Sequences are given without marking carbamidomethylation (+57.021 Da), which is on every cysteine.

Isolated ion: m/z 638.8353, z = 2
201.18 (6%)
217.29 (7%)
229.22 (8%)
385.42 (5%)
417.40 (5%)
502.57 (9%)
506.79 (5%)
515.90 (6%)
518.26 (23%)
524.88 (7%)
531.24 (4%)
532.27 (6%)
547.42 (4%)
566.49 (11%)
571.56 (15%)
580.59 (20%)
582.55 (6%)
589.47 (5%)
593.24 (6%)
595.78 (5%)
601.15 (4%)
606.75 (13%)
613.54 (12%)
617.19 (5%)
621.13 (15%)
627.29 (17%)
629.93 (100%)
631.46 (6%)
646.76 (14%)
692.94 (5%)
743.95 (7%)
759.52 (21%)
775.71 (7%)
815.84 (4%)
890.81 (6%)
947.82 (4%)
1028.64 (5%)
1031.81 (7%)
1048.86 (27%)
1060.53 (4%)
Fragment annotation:
629.93,parent-H2O++
1048.86,y10
518.26,b5 or y5
759.52,y7 or b7
580.59,b11++ or y11-H2O++
571.56,b11-H2O++
646.76,y6
613.54,b6-H2O
229.22,b2
217.29,y2
524.88,y10++
631.46,b6
201.18,a2
589.47,y11++
947.82,y9
1060.53,b10
First choice: VETGMIKPGM(ox)VV
Confidence: 90%
Also possible: VETGMIKP(ox)GMVV - 5%
Formula: C55H97N13O17S2 | Monoisotopic mass: 1275.6567 Da | Precursor mass error: -0.5 ppm | Cleavages seen: 5 of 11 | Measured neutral mass: 1275.656 Da

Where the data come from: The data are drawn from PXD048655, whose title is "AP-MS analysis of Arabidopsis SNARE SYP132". Sample organism: Arabidopsis thaliana. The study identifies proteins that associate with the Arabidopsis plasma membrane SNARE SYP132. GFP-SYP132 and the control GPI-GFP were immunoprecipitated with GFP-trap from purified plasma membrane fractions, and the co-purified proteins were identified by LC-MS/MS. Recorded for this sample: material: plasma membrane fraction, GFP-trap co-immunoprecipitate. The sample was digested using trypsin. Acquisition details: instrument LTQ Orbitrap Elite, fragmentation CID. Fragments were measured at unit resolution, so match them within 0.5 m/z.